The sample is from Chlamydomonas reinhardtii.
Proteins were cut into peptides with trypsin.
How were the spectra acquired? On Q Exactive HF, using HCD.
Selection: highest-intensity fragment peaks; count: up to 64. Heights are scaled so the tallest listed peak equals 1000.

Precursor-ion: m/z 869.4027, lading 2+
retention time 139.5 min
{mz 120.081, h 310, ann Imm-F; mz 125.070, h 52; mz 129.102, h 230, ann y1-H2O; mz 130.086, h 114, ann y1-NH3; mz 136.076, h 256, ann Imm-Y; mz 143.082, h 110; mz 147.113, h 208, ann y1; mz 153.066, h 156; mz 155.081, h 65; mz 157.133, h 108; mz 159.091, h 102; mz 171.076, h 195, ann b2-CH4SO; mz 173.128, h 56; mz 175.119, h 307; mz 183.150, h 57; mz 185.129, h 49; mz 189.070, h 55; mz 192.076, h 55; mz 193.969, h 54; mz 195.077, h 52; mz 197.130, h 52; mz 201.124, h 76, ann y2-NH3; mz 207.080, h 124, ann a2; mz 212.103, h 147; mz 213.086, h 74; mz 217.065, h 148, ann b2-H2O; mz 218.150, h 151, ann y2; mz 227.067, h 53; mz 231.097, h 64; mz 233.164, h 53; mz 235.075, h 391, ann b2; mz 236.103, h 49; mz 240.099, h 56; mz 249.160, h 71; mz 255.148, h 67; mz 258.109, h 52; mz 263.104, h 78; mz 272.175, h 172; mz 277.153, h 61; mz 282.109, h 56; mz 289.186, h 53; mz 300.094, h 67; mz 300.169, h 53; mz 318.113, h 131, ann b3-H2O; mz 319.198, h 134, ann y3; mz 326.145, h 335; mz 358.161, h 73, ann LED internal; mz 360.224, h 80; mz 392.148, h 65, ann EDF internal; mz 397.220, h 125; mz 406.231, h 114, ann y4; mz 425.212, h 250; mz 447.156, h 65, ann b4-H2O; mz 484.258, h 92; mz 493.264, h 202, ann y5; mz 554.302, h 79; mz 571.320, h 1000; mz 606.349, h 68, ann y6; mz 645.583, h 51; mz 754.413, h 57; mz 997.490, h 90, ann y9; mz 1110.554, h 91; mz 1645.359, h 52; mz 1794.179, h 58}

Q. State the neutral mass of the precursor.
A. Result 1736.791 Da; calc: (m/z − 1.00728) × 2.

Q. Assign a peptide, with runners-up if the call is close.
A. M(ox)STEYLEDFLSSTAK
Match probability: 99%

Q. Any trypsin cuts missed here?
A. No site was missed.

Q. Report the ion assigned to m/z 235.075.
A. m/z: 235.075 | Ion: b2 | Description: the first 2 residues (MS), charge 1+